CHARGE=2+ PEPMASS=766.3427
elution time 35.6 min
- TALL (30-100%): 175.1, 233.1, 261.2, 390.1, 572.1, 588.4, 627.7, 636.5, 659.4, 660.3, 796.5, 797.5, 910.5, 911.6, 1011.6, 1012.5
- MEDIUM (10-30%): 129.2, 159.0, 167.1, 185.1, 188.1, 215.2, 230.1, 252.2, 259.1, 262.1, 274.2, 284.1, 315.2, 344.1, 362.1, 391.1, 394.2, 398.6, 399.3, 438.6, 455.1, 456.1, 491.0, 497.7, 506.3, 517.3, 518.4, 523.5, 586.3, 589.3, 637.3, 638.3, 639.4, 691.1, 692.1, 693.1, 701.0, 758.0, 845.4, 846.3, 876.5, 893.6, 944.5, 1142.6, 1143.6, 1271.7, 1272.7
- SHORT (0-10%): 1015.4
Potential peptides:
1. MEEMTNHAAGWVR (high, 99%)
Modified residues: none
Chemical formula: C64H98N20O20S2
Calculated mass: 1530.6708 Da
Error: +0.1 ppm
Matched intensity: 66%
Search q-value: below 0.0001
Species: Mycolicibacterium smegmatis
Order not fixed by the main ion series: G10-W11
Peak annotations: 261.2: b2, 390.1: b3, 659.4: y6, 233.1: a2, 796.5: y7, 175.1: y1, 588.4: y5, 910.5: y8, 1011.6: y9, 1012.5: y9 M+1, 572.1: y10++, 660.3: y6 M+1, 636.5: y11++, 797.5: y7 M+1, 911.6: y8 M+1, 1142.6: y10, 517.3: y4, 1271.7: y11, 589.3: y5 M+1, 456.1: y8++, 701.0: y12++, 1143.6: y10 M+1, 274.2: y2, 506.3: y9++, 1272.7: y11 M+1, 944.5: b8, 391.1: b3 M+1, 1015.4: b9

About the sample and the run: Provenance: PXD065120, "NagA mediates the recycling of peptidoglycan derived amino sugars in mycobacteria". Taxon: Mycolicibacterium smegmatis. Conditions of this sample: material: whole cells; medium: Middlebrook 7H9; time: mid-exponential phase (OD600 0.8); genotype: wild type. Digestion: trypsin. The peptides were measured on Orbitrap Fusion. The fragment scans are low resolution (about ±0.5 m/z).